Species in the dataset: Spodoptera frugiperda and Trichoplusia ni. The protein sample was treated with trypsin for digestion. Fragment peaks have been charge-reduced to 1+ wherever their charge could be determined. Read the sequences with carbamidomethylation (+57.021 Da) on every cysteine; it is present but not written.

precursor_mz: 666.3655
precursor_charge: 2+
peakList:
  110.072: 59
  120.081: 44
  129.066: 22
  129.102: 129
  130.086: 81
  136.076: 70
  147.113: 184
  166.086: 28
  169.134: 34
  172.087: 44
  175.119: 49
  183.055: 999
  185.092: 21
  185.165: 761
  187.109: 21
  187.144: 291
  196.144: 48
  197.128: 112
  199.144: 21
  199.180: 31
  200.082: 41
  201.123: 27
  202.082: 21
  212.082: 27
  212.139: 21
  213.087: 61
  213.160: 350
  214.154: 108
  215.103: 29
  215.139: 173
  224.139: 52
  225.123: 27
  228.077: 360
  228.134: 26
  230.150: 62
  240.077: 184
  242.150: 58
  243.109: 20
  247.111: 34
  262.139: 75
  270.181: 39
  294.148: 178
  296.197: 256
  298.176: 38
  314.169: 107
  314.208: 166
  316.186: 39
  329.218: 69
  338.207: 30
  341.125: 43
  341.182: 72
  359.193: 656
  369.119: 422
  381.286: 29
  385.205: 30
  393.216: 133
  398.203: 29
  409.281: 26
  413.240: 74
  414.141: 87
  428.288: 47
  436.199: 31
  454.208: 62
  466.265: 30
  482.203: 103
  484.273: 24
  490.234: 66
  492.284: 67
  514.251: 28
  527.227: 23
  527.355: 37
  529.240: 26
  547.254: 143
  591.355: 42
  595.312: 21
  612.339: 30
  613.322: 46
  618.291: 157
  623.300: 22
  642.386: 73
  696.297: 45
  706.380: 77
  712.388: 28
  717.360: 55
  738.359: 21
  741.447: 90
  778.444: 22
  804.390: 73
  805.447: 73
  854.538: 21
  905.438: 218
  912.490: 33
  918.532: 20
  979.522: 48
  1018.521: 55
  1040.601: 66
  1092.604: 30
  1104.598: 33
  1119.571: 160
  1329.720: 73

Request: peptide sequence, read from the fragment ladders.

The uncharged mass of the precursor at m/z 666.3655 (2+) is 1330.716 Da.

From the C-terminus, the y series, with water plus one proton (19.018) as its origin:
y1 147.113: +128.095 = K
y2 262.139: +115.026 = D
y3 359.193: +97.054 = P
y4 490.234: +131.041 = M
y5 547.254: +57.020 = G
y6 618.291: +71.037 = A
y7 717.360: +99.069 = V
y8 804.390: +87.030 = S
y9 905.438: +101.048 = T
y10 1018.521: +113.083 = L/I
y11 1119.571: +101.050 = T
Gap between the last y ion and the whole peptide (MH+): 212.15 = a gap that could be L/I + V

The b ions, taken from the N-terminus, build up from a proton (1.007):
b2 213.160: +212.153 = a gap that could be L/I + V
b3 314.208: +101.048 = T

These steps get as far as [212.153 Da]TLTSVAGMPDK, leaving the gaps open. Read L as L or I.

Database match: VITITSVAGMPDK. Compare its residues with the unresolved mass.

212.153 Da is VI, whose residues add up to 212.152.
Whole peptide: calculated 1330.717 Da, measured 1330.716.

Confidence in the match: near certain, 99%
Labelled peaks:
- y1, 147.113
- y2, 262.139
- y3, 359.193
- y4, 490.234
- y5, 547.254
- y6, 618.291
- y7, 717.360
- y8, 804.390
- y9, 905.438
- y10, 1018.521
- y11, 1119.571
- b2, 213.160
- b3, 314.208
- y1-H2O, 129.102
- y1-NH3, 130.086
- y3-H2O, 341.182
- y5-H2O, 529.240
- b3-H2O, 296.197
- b4-H2O, 409.281
- a2, 185.165
- int. VAG, 228.134
- int. TIT-H2O, 298.176
- int. TIT, 316.186